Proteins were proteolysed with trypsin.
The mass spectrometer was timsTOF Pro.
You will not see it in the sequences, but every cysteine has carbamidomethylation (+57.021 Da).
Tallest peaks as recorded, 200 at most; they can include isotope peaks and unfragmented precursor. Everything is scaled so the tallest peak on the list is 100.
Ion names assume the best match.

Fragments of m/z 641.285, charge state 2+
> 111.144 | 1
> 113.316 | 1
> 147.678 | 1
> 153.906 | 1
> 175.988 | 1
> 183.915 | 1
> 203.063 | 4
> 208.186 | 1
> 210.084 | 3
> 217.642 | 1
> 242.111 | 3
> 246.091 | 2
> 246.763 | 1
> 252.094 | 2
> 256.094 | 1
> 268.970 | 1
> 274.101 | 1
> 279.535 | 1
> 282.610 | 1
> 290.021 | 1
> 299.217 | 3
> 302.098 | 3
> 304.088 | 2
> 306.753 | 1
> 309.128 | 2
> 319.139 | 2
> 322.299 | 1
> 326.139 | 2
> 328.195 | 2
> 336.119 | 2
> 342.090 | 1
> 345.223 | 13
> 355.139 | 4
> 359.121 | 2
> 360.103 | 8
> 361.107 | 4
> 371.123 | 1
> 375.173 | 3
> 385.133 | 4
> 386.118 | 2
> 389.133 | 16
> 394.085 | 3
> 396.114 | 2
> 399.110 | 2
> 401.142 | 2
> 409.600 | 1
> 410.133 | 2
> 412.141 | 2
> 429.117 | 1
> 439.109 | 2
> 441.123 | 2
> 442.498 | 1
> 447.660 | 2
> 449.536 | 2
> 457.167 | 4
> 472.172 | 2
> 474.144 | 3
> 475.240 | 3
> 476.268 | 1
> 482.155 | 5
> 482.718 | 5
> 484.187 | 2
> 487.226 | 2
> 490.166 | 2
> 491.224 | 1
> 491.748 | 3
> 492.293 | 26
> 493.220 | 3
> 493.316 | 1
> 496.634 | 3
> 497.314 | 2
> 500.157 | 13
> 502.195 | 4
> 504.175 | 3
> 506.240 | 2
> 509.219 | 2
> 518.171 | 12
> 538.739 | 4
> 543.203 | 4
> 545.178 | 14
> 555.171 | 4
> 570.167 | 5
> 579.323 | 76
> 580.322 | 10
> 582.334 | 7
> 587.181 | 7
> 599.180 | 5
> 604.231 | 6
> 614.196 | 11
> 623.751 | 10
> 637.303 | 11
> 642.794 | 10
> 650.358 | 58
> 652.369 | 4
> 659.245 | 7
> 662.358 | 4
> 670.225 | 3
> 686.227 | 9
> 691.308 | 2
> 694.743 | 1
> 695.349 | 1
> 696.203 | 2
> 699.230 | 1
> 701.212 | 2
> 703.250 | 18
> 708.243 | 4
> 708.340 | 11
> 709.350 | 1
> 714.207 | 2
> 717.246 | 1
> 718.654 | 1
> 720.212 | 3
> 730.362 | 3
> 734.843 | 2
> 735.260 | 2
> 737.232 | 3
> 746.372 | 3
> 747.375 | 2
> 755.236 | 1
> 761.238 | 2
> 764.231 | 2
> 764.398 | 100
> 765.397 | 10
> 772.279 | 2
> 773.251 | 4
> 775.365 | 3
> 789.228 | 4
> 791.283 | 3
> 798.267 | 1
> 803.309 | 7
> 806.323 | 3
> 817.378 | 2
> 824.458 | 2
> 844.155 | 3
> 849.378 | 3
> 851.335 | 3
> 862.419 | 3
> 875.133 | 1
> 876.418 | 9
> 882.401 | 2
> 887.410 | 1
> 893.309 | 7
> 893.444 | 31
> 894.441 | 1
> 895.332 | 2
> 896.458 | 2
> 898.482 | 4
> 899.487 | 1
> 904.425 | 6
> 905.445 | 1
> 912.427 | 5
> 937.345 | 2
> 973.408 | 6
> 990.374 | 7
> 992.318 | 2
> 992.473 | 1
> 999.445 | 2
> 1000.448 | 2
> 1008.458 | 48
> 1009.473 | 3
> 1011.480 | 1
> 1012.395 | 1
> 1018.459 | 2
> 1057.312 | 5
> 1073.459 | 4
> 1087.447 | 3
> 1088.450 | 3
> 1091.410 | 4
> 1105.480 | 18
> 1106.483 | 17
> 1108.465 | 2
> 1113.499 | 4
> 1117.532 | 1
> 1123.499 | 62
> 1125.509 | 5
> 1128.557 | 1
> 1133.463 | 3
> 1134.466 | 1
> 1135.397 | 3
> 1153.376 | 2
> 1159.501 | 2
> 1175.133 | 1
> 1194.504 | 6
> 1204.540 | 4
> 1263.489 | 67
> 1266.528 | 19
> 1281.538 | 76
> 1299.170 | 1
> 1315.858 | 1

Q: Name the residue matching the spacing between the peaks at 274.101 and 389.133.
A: Here the gap is 115.032, a match for aspartate (D) with its residue mass of 115.027.

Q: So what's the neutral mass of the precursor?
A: 1280.555 Da, the result of (m/z minus 1.00728) times 2.

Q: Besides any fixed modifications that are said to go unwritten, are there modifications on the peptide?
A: Nope.

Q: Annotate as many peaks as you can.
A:
- 256.094: b3-H2O
- 274.101: b3
- 302.098: internal-ADD
- 328.195: y3-NH3
- 342.090: internal-DDE-H2O
- 345.223: y3
- 359.121: internal-DEN
- 360.103: internal-DDE
- 361.107: internal-DDE+i
- 371.123: b4-H2O
- 389.133: b4
- 474.144: internal-DDEN
- 492.293: y4
- 500.157: b5-H2O
- 518.171: b5
- 579.323: y5
- 580.322: y5+i
- 614.196: b6-H2O
- 650.358: y6
- 686.227: b7-NH3
- 703.250: b7
- 764.398: y7
- 765.397: y7+i
- 772.279: b8-H2O
- 773.251: b8-NH3
- 876.418: y8-NH3
- 893.444: y8
- 894.441: y8+i
- 937.345: b9
- 990.374: b10-H2O
- 1008.458: y9
- 1105.480: y10-H2O
- 1106.483: y10-H2O+i
- 1123.499: y10

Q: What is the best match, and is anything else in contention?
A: SADDENASFAVR (99%)